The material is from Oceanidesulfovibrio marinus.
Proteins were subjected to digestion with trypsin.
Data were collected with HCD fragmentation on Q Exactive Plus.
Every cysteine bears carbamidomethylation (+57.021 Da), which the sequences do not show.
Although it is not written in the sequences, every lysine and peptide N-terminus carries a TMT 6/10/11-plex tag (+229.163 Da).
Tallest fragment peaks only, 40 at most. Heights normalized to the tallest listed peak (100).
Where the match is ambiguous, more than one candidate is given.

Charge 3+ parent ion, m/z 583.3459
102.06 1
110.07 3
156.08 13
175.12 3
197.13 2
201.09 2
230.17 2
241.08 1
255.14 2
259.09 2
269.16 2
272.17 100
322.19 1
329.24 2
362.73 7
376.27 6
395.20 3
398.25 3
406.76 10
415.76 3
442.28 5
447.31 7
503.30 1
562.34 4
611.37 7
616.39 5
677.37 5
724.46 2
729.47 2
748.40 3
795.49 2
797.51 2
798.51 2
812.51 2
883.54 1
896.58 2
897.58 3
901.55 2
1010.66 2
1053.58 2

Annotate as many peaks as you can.
376.27: y1
447.31: y2
562.34: y3
677.37: y4
748.40: y5
503.30: b3
616.39: b4
729.47: b5
901.55: b7
812.51: b6-H2O
883.54: b7-H2O
230.17: cleaved tag

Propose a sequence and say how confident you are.
ATTILTAVADN[Deamidated]AK - 0.99

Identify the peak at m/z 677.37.
m/z 677.37 = y4; the last 4 residues (DNAK), charge 1+.

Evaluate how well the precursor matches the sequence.
A theoretical m/z of 583.3450 puts the error at +1.5 ppm.